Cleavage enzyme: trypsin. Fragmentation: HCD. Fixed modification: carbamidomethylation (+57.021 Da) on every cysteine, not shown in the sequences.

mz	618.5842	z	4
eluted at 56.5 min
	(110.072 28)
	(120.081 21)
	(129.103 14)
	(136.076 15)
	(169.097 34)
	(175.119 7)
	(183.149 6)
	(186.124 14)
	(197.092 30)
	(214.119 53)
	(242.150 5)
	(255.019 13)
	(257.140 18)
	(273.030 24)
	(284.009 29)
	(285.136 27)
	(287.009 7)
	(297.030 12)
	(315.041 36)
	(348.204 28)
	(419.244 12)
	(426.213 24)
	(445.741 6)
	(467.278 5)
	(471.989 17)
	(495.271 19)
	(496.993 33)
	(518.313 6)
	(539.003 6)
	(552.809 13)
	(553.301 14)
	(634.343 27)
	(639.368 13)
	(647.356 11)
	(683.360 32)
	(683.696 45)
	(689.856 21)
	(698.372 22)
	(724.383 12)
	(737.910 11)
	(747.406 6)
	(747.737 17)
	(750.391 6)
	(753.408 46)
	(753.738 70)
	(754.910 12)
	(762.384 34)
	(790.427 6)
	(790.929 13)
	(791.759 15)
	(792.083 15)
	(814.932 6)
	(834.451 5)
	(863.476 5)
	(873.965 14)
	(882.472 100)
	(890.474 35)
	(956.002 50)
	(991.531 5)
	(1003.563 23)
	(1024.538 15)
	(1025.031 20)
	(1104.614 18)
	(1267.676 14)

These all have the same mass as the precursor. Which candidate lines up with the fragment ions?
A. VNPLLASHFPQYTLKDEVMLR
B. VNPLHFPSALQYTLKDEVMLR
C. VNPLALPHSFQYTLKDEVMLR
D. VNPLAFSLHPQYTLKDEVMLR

Chosen: B (VNPLHFPSALQYTLKDEVMLR).

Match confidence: almost certain
Matched peaks: 175.12 = y1 +R; 419.24 = y3 +ML; 518.31 = y4 +V; 647.36 = y5 +E; 762.38 = y6 +D; 890.47 = y7 +K; 445.74 = y7^2; 1003.56 = y8 +L; 1104.61 = y9 +T; 552.81 = y9^2; 1267.68 = y10 +Y; 634.34 = y10^2; 698.37 = y11^2 +Q; 754.91 = y12^2 +L; 790.43 = y13^2 +A; 882.47 = y15^2 +PS; 956.00 = y16^2 +F; 1024.54 = y17^2 +H; 683.36 = y17^3; 753.41 = y19^3 +PL; 214.12 = b2 +VN; 689.86 = y11-17^2; 873.97 = y15-17^2; 197.09 = b2-17; 186.12 = a2; 242.15 = int(LQ); 257.14 = int(HF-28); 285.14 = int(HF); 348.20 = int(PLH); 495.27 = int(PLHF); 110.07 = immonium H; 120.08 = immonium F; 136.08 = immonium Y; 683.70 = y17^3+i; 753.74 = y19^3+i; 1025.03 = y17^2+i